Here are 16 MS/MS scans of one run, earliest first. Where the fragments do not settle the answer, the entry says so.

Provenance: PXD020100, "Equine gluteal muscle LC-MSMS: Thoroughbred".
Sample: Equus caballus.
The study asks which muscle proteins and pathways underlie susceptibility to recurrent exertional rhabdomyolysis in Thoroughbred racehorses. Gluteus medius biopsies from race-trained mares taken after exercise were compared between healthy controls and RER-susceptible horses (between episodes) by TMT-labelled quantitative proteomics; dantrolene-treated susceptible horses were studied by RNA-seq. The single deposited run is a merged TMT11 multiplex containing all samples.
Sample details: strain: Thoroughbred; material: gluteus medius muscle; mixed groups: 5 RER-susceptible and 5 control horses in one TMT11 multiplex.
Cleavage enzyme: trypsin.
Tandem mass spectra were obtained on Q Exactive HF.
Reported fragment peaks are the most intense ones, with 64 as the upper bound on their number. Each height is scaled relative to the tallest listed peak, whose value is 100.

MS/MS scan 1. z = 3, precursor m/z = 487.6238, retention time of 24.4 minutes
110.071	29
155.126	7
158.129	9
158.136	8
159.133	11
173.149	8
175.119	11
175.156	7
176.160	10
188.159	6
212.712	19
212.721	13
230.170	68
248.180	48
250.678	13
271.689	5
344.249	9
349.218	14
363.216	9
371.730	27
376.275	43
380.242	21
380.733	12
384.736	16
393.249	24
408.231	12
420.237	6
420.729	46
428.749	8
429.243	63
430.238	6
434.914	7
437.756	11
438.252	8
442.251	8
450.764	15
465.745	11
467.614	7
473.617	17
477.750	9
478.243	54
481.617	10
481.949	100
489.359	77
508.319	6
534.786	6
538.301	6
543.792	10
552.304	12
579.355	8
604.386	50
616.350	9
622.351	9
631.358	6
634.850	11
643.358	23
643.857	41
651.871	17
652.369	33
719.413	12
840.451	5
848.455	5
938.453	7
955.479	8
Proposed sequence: [+229.1629]-RRAEDDLK[+229.1629]
Est. probability: 99%
Close rivals: none
Precursor error: -1.2 ppm
Backbone bonds with an ion: 7 of 7
Neutral mass: 1459.850 Da
Identified fragments: 376.275 [y1 +K[+229.1629]], 489.359 [y2 +L], 604.386 [y3 +D], 719.413 [y4 +D], 848.455 [y5 +E], 538.301 [y7²⁺ +RA], 271.689 [b2²⁺ +[+229.1629]-RR], 371.730 [b4²⁺ +AE], 429.243 [b5²⁺ +D], 363.216 [b4-NH3²⁺], 840.451 [b5-NH3], 420.237 [b5-H2O²⁺], 420.729 [b5-NH3²⁺], 955.479 [b6-NH3], 477.750 [b6-H2O²⁺], 478.243 [b6-NH3²⁺], 534.786 [b7-NH3²⁺], 481.617 [prec-H2O³⁺], 481.949 [prec-NH3³⁺], 230.170 [tag ion]

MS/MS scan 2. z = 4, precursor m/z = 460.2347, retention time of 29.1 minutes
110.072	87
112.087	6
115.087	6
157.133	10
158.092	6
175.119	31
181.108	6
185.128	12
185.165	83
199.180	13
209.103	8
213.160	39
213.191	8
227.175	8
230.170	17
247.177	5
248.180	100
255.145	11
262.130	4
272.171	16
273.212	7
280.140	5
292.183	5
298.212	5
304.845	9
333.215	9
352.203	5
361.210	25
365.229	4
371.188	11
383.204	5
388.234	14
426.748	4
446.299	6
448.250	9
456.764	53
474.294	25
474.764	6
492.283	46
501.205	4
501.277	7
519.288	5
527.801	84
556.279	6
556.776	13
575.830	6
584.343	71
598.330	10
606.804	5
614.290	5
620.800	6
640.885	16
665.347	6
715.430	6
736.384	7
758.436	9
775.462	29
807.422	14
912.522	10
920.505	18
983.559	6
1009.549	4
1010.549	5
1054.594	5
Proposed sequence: [+229.1629]-MLHDNRDEPTQPR
Est. probability: 99%
Close rivals: none
Precursor error: -0.4 ppm
Backbone bonds with an ion: 9 of 12
Neutral mass: 1836.910 Da
Identified fragments: 175.119 [y1 +R], 272.171 [y2 +P], 501.277 [y4 +TQ], 598.330 [y5 +P], 556.776 [y9²⁺], 614.290 [y10²⁺ +D], 361.210 [b1 +[+229.1629]-M], 474.294 [b2 +L], 556.279 [b7²⁺], 371.188 [b7³⁺], 620.800 [b8²⁺ +E], 158.092 [y1-NH3], 255.145 [y2-NH3], 383.204 [y3-NH3], 333.215 [a1], 446.299 [a2], 501.205 [DNRD internal], 110.072 [immonium H], 112.087 [immonium R-NH3], 230.170 [tag ion]

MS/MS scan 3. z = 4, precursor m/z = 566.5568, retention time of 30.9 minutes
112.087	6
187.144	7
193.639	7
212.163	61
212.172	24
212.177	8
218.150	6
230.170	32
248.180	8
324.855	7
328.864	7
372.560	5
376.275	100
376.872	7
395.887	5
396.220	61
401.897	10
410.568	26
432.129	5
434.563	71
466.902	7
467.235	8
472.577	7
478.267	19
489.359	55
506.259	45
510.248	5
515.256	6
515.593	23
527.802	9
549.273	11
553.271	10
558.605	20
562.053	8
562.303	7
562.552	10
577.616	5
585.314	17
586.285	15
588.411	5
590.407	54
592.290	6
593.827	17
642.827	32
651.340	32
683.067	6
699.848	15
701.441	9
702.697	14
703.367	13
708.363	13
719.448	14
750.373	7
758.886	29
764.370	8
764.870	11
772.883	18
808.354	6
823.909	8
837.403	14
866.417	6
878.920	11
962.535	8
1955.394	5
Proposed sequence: [+229.1629]-RGQTSGRVDDNEETIK[+229.1629]
Est. probability: 99%
Close rivals: none
Precursor error: +0.5 ppm
Backbone bonds with an ion: 9 of 15
Neutral mass: 2262.198 Da
Identified fragments: 376.275 [y1 +K[+229.1629]], 489.359 [y2 +I], 590.407 [y3 +T], 719.448 [y4 +E], 962.535 [y6 +NE], 193.639 [b1²⁺ +[+229.1629]-R], 324.855 [b7³⁺], 593.827 [b9²⁺ +VD], 396.220 [b9³⁺], 651.340 [b10²⁺ +D], 434.563 [b10³⁺], 708.363 [b11²⁺ +N], 472.577 [b11³⁺], 772.883 [b12²⁺ +E], 515.593 [b12³⁺], 837.403 [b13²⁺ +E], 558.605 [b13³⁺], 592.290 [b14³⁺ +T], 701.441 [y4-H2O], 478.267 [b7-NH3²⁺], 527.802 [b8-NH3²⁺], 585.314 [b9-NH3²⁺], 642.827 [b10-NH3²⁺], 699.848 [b11-NH3²⁺], 764.370 [b12-NH3²⁺], 878.920 [b14-H2O²⁺], 562.053 [prec-H2O⁴⁺], 562.303 [prec-NH3⁴⁺], 112.087 [immonium R-NH3], 230.170 [tag ion], 562.552 [prec-NH3⁴⁺ M+1], 764.870 [b12-NH3²⁺ M+1]

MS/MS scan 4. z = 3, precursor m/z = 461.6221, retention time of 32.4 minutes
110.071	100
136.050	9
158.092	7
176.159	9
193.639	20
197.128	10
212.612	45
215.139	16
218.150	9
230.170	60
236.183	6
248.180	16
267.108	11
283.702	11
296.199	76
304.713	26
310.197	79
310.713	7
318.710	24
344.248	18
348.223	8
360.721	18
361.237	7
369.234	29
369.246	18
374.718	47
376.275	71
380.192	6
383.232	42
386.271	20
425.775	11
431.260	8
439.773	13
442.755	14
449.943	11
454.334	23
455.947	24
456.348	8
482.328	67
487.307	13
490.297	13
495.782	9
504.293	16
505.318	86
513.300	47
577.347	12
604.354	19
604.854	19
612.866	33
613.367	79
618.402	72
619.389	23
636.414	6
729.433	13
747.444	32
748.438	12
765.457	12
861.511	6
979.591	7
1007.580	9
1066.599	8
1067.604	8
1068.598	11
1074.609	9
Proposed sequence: [+229.1629]-RIHELEK[+229.1629]
Est. probability: 99%
Close rivals: none
Precursor error: -0.2 ppm
Backbone bonds with an ion: 6 of 6
Neutral mass: 1381.844 Da
Identified fragments: 376.275 [y1 +K[+229.1629]], 505.318 [y2 +E], 618.402 [y3 +L], 747.444 [y4 +E], 442.755 [y5²⁺ +H], 386.271 [b1 +[+229.1629]-R], 193.639 [b1²⁺], 636.414 [b3 +IH], 318.710 [b3²⁺], 765.457 [b4 +E], 383.232 [b4²⁺], 439.773 [b5²⁺ +L], 1007.580 [b6 +E], 504.293 [b6²⁺], 487.307 [y2-H2O], 729.433 [y4-H2O], 482.328 [b2-NH3], 619.389 [b3-NH3], 310.197 [b3-NH3²⁺], 374.718 [b4-NH3²⁺], 861.511 [b5-NH3], 431.260 [b5-NH3²⁺], 495.782 [b6-NH3²⁺], 979.591 [a6], 455.947 [prec-NH3³⁺], 267.108 [HE internal], 380.192 [IHE internal], 110.071 [immonium H], 230.170 [tag ion]

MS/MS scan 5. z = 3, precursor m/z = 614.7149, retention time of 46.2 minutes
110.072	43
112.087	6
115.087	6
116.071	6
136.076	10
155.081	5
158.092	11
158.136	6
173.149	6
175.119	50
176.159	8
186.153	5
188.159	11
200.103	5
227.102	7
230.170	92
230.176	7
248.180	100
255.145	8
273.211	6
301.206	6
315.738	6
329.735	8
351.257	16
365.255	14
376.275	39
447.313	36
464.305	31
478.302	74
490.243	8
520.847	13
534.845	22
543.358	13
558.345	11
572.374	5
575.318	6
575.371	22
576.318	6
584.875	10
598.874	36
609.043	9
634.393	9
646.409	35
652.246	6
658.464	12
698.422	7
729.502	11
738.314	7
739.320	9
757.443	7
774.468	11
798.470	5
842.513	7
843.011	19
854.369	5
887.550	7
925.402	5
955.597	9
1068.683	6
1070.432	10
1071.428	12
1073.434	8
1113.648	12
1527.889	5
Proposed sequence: [+229.1629]-AK[+229.1629]APELQAQAK[+229.1629]
Est. probability: 99%
Close rivals: none
Precursor error: -6.2 ppm
Backbone bonds with an ion: 9 of 10
Neutral mass: 1841.123 Da
Identified fragments: 376.275 [y1 +K[+229.1629]], 447.313 [y2 +A], 575.371 [y3 +Q], 646.409 [y4 +A], 774.468 [y5 +Q], 887.550 [y6 +L], 1113.648 [y8 +PE], 301.206 [b1 +[+229.1629]-A], 658.464 [b2 +K[+229.1629]], 329.735 [b2²⁺], 729.502 [b3 +A], 365.255 [b3²⁺], 955.597 [b5 +PE], 478.302 [b5²⁺], 1068.683 [b6 +L], 534.845 [b6²⁺], 598.874 [b7²⁺ +Q], 634.393 [b8²⁺ +A], 698.422 [b9²⁺ +Q], 558.345 [y3-NH3], 757.443 [y5-NH3], 273.211 [a1], 609.043 [prec-NH3³⁺], 200.103 [QA internal], 227.102 [PE internal], 230.170 [tag ion]

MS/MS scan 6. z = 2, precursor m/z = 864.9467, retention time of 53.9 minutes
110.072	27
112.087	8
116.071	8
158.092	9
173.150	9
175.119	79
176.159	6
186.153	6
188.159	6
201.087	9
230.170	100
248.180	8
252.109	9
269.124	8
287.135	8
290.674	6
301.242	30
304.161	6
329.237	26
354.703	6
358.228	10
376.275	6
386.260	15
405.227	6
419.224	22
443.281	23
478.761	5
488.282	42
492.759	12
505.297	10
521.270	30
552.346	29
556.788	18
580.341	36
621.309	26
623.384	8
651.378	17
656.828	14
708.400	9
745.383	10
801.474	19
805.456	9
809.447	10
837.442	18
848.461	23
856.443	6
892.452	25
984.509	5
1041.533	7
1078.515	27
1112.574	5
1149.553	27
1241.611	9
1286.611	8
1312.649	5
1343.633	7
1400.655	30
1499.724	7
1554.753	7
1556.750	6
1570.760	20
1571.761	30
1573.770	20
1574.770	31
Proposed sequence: [+229.1629]-VGGHAGEFGAEALER
Est. probability: 99%
Close rivals: none
Precursor error: -0.3 ppm
Backbone bonds with an ion: 14 of 14
Neutral mass: 1727.879 Da
Identified fragments: 175.119 [y1 +R], 304.161 [y2 +E], 488.282 [y4 +AL], 745.383 [y7 +GAE], 892.452 [y8 +F], 1078.515 [y10 +GE], 1149.553 [y11 +A], 1286.611 [y12 +H], 1343.633 [y13 +G], 1400.655 [y14 +G], 329.237 [b1 +[+229.1629]-V], 386.260 [b2 +G], 443.281 [b3 +G], 580.341 [b4 +H], 651.378 [b5 +A], 708.400 [b6 +G], 837.442 [b7 +E], 419.224 [b7²⁺], 984.509 [b8 +F], 492.759 [b8²⁺], 1041.533 [b9 +G], 521.270 [b9²⁺], 1112.574 [b10 +A], 556.788 [b10²⁺], 1241.611 [b11 +E], 621.309 [b11²⁺], 1312.649 [b12 +A], 656.828 [b12²⁺], 158.092 [y1-NH3], 287.135 [y2-NH3], 301.242 [a1], 552.346 [a4], 623.384 [a5], 809.447 [a7], 201.087 [AE internal], 252.109 [GGH internal], 110.072 [immonium H], 112.087 [immonium R-NH3], 230.170 [tag ion]

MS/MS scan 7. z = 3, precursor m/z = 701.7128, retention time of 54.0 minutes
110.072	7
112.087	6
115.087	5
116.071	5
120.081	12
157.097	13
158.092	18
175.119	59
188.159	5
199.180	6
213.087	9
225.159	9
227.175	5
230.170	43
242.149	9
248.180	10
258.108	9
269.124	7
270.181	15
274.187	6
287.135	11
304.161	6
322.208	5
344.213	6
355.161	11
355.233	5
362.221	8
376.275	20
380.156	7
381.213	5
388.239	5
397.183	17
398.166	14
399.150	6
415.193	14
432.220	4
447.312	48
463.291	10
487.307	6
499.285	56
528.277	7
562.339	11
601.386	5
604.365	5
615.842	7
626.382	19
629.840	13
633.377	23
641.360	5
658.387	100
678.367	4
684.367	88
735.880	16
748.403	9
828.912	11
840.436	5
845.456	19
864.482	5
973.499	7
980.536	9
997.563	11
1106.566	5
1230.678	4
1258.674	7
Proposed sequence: [+229.1629]-GTVRPAADFNPDADAK[+229.1629]
Est. probability: 99%
Close rivals: none
Precursor error: +0.2 ppm
Backbone bonds with an ion: 10 of 15
Neutral mass: 2102.117 Da
Identified fragments: 376.275 [y1 +K[+229.1629]], 447.312 [y2 +A], 562.339 [y3 +D], 633.377 [y4 +A], 748.403 [y5 +D], 845.456 [y6 +P], 1106.566 [y8 +FN], 388.239 [b2 +[+229.1629]-GT], 487.307 [b3 +V], 322.208 [b4²⁺ +R], 997.563 [b8], 499.285 [b8²⁺], 1258.674 [b10 +FN], 629.840 [b10²⁺], 678.367 [b11²⁺ +P], 735.880 [b12²⁺ +D], 828.912 [b14²⁺ +AD], 626.382 [b4-NH3], 362.221 [b5-NH3²⁺], 980.536 [b8-NH3], 1230.678 [a10], 258.108 [AAD internal], 355.161 [PAAD internal], 398.166 [NPDA internal], 399.150 [PDAD internal], 112.087 [immonium R-NH3], 120.081 [immonium F], 230.170 [tag ion]

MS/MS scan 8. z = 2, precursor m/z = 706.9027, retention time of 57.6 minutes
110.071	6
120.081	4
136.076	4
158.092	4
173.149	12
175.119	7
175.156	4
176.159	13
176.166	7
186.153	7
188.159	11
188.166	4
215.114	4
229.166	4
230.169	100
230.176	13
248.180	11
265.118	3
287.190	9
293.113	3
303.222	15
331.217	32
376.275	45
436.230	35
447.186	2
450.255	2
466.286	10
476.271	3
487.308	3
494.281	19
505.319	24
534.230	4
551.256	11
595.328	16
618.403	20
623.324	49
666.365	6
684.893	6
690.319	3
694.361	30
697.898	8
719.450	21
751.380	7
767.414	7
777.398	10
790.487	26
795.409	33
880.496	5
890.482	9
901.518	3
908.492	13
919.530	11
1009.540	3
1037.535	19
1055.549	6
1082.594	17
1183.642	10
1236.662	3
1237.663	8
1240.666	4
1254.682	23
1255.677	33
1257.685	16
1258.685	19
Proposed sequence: [+229.1629]-TYEATLEK[+229.1629]
Est. probability: 99%
Close rivals: none
Precursor error: -4.0 ppm
Backbone bonds with an ion: 7 of 7
Neutral mass: 1411.791 Da
Identified fragments: 376.275 [y1 +K[+229.1629]], 505.319 [y2 +E], 618.403 [y3 +L], 719.450 [y4 +T], 790.487 [y5 +A], 919.530 [y6 +E], 1082.594 [y7 +Y], 331.217 [b1 +[+229.1629]-T], 494.281 [b2 +Y], 623.324 [b3 +E], 694.361 [b4 +A], 795.409 [b5 +T], 908.492 [b6 +L], 1037.535 [b7 +E], 487.308 [y2-H2O], 901.518 [y6-H2O], 476.271 [b2-H2O], 777.398 [b5-H2O], 890.482 [b6-H2O], 303.222 [a1], 466.286 [a2], 595.328 [a3], 666.365 [a4], 767.414 [a5], 880.496 [a6], 1009.540 [a7], 697.898 [prec-H2O²⁺], 265.118 [YE-CO internal], 293.113 [YE internal], 136.076 [immonium Y], 230.169 [tag ion]

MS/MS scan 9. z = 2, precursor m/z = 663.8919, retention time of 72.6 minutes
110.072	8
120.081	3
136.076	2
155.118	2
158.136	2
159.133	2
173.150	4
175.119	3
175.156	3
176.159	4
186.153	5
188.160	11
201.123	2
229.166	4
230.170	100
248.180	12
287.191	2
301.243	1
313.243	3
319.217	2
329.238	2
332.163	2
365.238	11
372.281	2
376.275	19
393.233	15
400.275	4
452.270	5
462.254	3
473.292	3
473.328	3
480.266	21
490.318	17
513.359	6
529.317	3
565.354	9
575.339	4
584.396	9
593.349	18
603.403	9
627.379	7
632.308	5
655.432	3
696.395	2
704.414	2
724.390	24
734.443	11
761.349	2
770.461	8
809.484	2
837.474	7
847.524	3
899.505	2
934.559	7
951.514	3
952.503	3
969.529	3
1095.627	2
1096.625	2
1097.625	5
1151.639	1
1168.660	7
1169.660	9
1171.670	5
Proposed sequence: [+229.1629]-YSIMINK[+229.1629]
Est. probability: 50%
Close rivals: [+229.1629]-YSIMLNK[+229.1629] (50%)
Neutral mass: 1325.769 Da
Identified fragments (best match): 376.275 [y1 +K[+229.1629]], 490.318 [y2 +N], 603.403 [y3 +I], 734.443 [y4 +M], 847.524 [y5 +I], 934.559 [y6 +S], 393.233 [b1 +[+229.1629]-Y], 480.266 [b2 +S], 593.349 [b3 +I], 724.390 [b4 +M], 837.474 [b5 +I], 951.514 [b6 +N], 473.292 [y2-NH3], 462.254 [b2-H2O], 575.339 [b3-H2O], 365.238 [a1], 452.270 [a2], 565.354 [a3], 696.395 [a4], 809.484 [a5], 201.123 [SI internal], 332.163 [SIM internal], 136.076 [immonium Y], 230.170 [tag ion]

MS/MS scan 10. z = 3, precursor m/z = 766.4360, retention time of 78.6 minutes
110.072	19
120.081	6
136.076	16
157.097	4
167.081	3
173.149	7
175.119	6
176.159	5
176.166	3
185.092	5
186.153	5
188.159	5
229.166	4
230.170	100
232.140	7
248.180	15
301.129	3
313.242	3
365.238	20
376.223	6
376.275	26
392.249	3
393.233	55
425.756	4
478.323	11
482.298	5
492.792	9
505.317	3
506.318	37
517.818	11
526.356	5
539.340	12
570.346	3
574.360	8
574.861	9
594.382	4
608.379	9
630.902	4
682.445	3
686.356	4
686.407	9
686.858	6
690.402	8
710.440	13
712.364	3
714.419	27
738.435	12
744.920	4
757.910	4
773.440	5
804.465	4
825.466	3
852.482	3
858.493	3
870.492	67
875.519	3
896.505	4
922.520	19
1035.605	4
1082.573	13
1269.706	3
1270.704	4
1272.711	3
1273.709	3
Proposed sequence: [+229.1629]-YLPSPAK[+229.1629]PDPSFYK[+229.1629]
Est. probability: 99%
Close rivals: none
Precursor error: -9.3 ppm
Backbone bonds with an ion: 10 of 13
Neutral mass: 2296.286 Da
Identified fragments: 376.275 [y1 +K[+229.1629]], 539.340 [y2 +Y], 686.407 [y3 +F], 773.440 [y4 +S], 870.492 [y5 +P], 1082.573 [y7 +PD], 804.465 [y10²⁺ +PAK[+229.1629]], 896.505 [y12²⁺ +PS], 393.233 [b1 +[+229.1629]-Y], 506.318 [b2 +L], 690.402 [b4 +PS], 858.493 [b6 +PA], 608.379 [b7²⁺ +K[+229.1629]], 714.419 [b9²⁺ +PD], 852.482 [y5-H2O], 365.238 [a1], 478.323 [a2], 157.097 [PS-CO internal], 167.081 [PS-H2O internal], 185.092 [PS internal], 526.356 [PAK[+229.1629] internal], 570.346 [K[+229.1629]PD internal], 710.440 [PSPAK[+229.1629] internal], 738.435 [PAK[+229.1629]PD internal], 120.081 [immonium F], 136.076 [immonium Y], 230.170 [tag ion]

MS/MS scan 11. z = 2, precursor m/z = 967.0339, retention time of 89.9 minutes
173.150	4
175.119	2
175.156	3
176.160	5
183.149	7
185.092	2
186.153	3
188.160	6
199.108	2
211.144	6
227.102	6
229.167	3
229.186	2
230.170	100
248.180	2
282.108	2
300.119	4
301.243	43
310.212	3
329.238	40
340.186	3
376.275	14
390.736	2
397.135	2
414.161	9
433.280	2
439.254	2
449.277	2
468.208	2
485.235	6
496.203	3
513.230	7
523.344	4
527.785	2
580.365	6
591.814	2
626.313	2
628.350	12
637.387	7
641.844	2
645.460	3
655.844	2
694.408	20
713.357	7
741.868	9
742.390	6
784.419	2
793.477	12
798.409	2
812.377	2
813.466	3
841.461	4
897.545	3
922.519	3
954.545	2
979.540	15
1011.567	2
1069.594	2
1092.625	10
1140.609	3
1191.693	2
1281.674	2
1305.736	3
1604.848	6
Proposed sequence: [+229.1629]-VPSDNVLGEVGGGFK[+229.1629]
Est. probability: 99%
Close rivals: none
Precursor error: -9.8 ppm
Backbone bonds with an ion: 12 of 14
Neutral mass: 1932.053 Da
Identified fragments: 376.275 [y1 +K[+229.1629]], 523.344 [y2 +F], 580.365 [y3 +G], 637.387 [y4 +G], 694.408 [y5 +G], 793.477 [y6 +V], 922.519 [y7 +E], 979.540 [y8 +G], 1092.625 [y9 +L], 1191.693 [y10 +V], 1305.736 [y11 +N], 1604.848 [y14 +PSD], 329.238 [b1 +[+229.1629]-V], 628.350 [b4 +PSD], 742.390 [b5 +N], 841.461 [b6 +V], 954.545 [b7 +L], 1011.567 [b8 +G], 1140.609 [b9 +E], 301.243 [a1], 813.466 [a6], 185.092 [PS internal], 282.108 [PSD-H2O internal], 300.119 [PSD internal], 414.161 [PSDN internal], 513.230 [PSDNV internal], 626.313 [PSDNVL internal], 230.170 [tag ion]

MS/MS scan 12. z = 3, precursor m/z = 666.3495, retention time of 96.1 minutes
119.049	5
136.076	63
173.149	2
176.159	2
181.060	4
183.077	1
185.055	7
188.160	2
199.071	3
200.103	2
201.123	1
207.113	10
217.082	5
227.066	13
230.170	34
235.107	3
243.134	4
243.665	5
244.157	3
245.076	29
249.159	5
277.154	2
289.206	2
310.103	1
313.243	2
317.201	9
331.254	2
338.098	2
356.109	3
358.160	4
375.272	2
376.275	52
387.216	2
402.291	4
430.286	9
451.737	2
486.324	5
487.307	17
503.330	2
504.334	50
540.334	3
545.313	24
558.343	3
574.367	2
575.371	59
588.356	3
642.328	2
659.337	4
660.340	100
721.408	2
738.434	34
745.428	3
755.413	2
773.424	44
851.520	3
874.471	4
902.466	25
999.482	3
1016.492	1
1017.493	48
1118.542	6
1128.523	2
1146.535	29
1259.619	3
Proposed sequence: [+229.1629]-VTQEGSAYEWLQK[+229.1629]
Est. probability: 70%
Close rivals: something unlisted (30%)
Neutral mass: 1996.027 Da
Identified fragments: 376.275 [y1 +K[+229.1629]], 504.334 [y2 +Q], 430.286 [b2 +[+229.1629]-VT], 558.343 [b3 +Q], 486.324 [y2-H2O], 487.307 [y2-NH3], 244.157 [y2-NH3²⁺], 540.334 [b3-H2O], 402.291 [a2], 136.076 [immonium Y], 230.170 [tag ion]

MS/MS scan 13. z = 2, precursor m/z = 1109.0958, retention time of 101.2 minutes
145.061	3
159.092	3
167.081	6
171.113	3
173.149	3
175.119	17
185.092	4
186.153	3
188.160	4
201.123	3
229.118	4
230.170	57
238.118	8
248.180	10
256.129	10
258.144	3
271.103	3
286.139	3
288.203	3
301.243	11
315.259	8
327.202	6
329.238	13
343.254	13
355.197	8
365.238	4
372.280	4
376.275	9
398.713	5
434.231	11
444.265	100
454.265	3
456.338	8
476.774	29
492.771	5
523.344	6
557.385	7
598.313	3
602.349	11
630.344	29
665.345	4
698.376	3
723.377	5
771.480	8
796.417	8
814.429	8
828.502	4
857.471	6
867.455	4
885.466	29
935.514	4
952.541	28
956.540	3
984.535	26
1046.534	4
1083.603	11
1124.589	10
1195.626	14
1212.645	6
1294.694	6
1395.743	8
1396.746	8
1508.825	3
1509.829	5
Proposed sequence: [+229.1629]-ILTVDGLTEGSSYEFK[+229.1629]
Est. probability: 90%
Close rivals: none
Precursor error: -9.5 ppm
Backbone bonds with an ion: 8 of 15
Neutral mass: 2216.177 Da
Identified fragments: 376.275 [y1 +K[+229.1629]], 523.344 [y2 +F], 1046.534 [y7], 343.254 [b1 +[+229.1629]-I], 456.338 [b2 +L], 557.385 [b3 +T], 771.480 [b5 +VD], 828.502 [b6 +G], 315.259 [a1], 230.170 [tag ion]

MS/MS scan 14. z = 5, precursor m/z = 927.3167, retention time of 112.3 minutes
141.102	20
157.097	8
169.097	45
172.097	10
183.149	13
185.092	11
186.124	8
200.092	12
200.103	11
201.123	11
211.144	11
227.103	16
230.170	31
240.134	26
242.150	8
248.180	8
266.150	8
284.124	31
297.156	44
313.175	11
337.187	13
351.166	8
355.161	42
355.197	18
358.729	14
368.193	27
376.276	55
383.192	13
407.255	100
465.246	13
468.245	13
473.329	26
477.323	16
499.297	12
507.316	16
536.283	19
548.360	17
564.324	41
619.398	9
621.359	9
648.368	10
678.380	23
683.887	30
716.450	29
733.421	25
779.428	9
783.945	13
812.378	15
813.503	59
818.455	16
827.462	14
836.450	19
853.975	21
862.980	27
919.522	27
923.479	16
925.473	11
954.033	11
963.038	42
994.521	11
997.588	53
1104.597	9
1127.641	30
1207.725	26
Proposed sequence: [+229.1629]-YRLPPGVDPAAVTSALSPEGVLSIQAAPAPAQAPLPSPPAATK[+229.1629]
Est. probability: 90%
Close rivals: none
Precursor error: -5.6 ppm
Backbone bonds with an ion: 18 of 42
Neutral mass: 4631.547 Da
Identified fragments: 376.276 [y1 +K[+229.1629]], 477.323 [y2 +T], 548.360 [y3 +A], 619.398 [y4 +A], 716.450 [y5 +P], 358.729 [y5²⁺], 813.503 [y6 +P], 407.255 [y6²⁺], 997.588 [y8 +PS], 499.297 [y8²⁺], 1207.725 [y10 +PL], 1127.641 [b8], 564.324 [b8²⁺], 648.368 [b10²⁺ +PA], 683.887 [b11²⁺ +A], 733.421 [b12²⁺ +V], 783.945 [b13²⁺ +T], 827.462 [b14²⁺ +S], 862.980 [b15²⁺ +A], 919.522 [b16²⁺ +L], 963.038 [b17²⁺ +S], 1104.597 [b20²⁺ +PEG], 818.455 [b14-H2O²⁺], 853.975 [b15-H2O²⁺], 954.033 [b17-H2O²⁺], 141.102 [PA-CO internal], 157.097 [GV internal], 169.097 [PA internal], 183.149 [LP-CO internal], 185.092 [SP internal], 200.103 [QA internal], 201.123 [VT internal], 211.144 [LP internal], 227.103 [PE internal], 240.134 [PAA internal], 242.150 [IQ internal], 266.150 [PAP internal], 284.124 [DPA internal], 297.156 [PAQ internal], 337.187 [APAP internal], 355.161 [DPAA internal], 368.193 [QAAP internal], 383.192 [VDPA internal], 465.246 [PAPAQ internal], 536.283 [PAPAQA internal], 230.170 [tag ion]

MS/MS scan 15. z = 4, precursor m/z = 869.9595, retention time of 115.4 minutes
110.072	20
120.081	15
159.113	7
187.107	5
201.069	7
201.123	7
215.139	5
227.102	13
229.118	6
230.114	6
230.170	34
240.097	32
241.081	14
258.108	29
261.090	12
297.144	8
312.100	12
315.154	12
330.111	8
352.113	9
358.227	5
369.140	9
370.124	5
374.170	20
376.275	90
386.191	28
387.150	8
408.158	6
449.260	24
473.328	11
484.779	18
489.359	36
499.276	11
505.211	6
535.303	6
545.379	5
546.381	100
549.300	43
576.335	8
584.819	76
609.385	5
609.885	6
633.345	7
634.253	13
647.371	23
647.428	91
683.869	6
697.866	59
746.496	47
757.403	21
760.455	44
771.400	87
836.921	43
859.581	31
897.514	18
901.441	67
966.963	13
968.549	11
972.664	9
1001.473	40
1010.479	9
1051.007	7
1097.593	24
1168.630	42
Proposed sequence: [+229.1629]-QFAAIHAEAPEFMEMSVEQEILVTGIK[+229.1629]
Est. probability: 99%
Close rivals: none
Precursor error: -1.4 ppm
Backbone bonds with an ion: 22 of 26
Neutral mass: 3475.809 Da
Identified fragments: 376.275 [y1 +K[+229.1629]], 489.359 [y2 +I], 546.381 [y3 +G], 647.428 [y4 +T], 746.496 [y5 +V], 859.581 [y6 +L], 972.664 [y7 +I], 358.227 [b1 +[+229.1629]-Q], 576.335 [b3 +FA], 647.371 [b4 +A], 760.455 [b5 +I], 897.514 [b6 +H], 449.260 [b6²⁺], 968.549 [b7 +A], 484.779 [b7²⁺], 1097.593 [b8 +E], 549.300 [b8²⁺], 1168.630 [b9 +A], 584.819 [b9²⁺], 633.345 [b10²⁺ +P], 697.866 [b11²⁺ +E], 771.400 [b12²⁺ +F], 836.921 [b13²⁺ +M], 901.441 [b14²⁺ +E], 966.963 [b15²⁺ +M], 1010.479 [b16²⁺ +S], 1001.473 [b16-H2O²⁺], 1051.007 [b17-H2O²⁺], 159.113 [SV-CO internal], 187.107 [SV internal], 201.123 [VT internal], 227.102 [PE internal], 229.118 [VE internal], 230.114 [EQ-CO internal], 240.097 [EQ-H2O internal], 258.108 [EQ internal], 261.090 [ME internal], 369.140 [EQE-H2O internal], 374.170 [PEF internal], 387.150 [EQE internal], 408.158 [EFM internal], 505.211 [PEFM internal], 634.253 [PEFME internal], 110.072 [immonium H], 120.081 [immonium F], 230.170 [tag ion]

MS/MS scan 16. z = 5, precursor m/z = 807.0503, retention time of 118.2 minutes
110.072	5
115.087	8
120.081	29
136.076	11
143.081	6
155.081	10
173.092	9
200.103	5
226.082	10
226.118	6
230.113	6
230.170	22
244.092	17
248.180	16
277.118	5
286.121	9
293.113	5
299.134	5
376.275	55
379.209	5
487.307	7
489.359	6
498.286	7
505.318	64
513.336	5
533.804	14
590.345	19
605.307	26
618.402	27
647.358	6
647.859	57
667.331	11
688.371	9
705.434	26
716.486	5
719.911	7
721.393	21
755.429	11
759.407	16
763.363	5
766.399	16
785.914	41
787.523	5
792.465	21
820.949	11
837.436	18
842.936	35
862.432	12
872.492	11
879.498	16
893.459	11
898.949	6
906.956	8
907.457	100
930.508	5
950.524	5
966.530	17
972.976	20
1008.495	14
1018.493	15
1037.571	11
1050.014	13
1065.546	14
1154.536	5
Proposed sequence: [+229.1629]-SLEEALSQTAGITQQAIVAQNAAVQAVNAHANILK[+229.1629]
Est. probability: 60%
Close rivals: something unlisted (40%)
Neutral mass: 4030.215 Da
Identified fragments: 376.275 [y1 +K[+229.1629]], 489.359 [y2 +L], 716.486 [y4 +NI], 787.523 [y5 +A], 688.371 [b4], 759.407 [b5 +A], 872.492 [b6 +L], 110.072 [immonium H], 230.170 [tag ion]